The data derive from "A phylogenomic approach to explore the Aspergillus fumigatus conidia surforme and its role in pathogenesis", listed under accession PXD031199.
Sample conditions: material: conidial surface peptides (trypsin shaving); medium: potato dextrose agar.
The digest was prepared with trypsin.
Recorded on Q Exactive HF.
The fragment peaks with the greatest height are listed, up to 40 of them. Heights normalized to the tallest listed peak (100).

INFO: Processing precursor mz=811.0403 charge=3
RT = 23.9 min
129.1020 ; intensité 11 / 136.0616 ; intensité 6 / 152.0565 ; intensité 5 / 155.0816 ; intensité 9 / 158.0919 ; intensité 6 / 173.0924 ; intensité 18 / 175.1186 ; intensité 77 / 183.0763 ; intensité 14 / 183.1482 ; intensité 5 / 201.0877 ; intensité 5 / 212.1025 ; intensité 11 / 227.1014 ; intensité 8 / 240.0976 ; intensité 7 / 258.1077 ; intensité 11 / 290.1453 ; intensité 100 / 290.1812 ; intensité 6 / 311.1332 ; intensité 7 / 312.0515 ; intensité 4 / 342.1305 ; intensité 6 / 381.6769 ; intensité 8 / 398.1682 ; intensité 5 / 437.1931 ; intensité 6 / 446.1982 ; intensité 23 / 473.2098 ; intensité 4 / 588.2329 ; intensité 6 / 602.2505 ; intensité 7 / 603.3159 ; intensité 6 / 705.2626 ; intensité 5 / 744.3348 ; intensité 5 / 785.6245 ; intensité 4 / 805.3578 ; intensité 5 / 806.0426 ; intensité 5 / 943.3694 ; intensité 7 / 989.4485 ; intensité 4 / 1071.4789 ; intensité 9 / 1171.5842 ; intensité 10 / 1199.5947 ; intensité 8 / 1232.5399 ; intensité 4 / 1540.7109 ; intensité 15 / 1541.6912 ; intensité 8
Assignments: 175.1186 y1 +R; 290.1453 y2 +D; 381.6769 y7 2+; 446.1982 y8 2+ +E; 201.0877 b2 +EA; 258.1077 b3 +G; 705.2626 b8; 989.4485 b10 +RK; 1199.5947 b12 +PI; 1540.7109 b15 +PED; 1071.4789 b21 2+; 158.0919 y1-NH3; 744.3348 y7-H2O; 437.1931 y8-H2O 2+; 183.0763 b2-H2O; 240.0976 b3-H2O; 311.1332 b4-H2O; 398.1682 b5-H2O; 173.0924 a2; 805.3578 precursor-NH3 3+; 227.1014 int. PE; 342.1305 int. PED
Candidates:
- EAGASSSDRKPIPEDEGGSRDDR - 0.90
Elemental formula: C95H155N33O42
Calculated monoisotopic mass: 2430.1007 Da
Mass error: -0.7 ppm
Explained intensity: 75%
Bond coverage: 9 of 22
Neutral mass: 2430.099 Da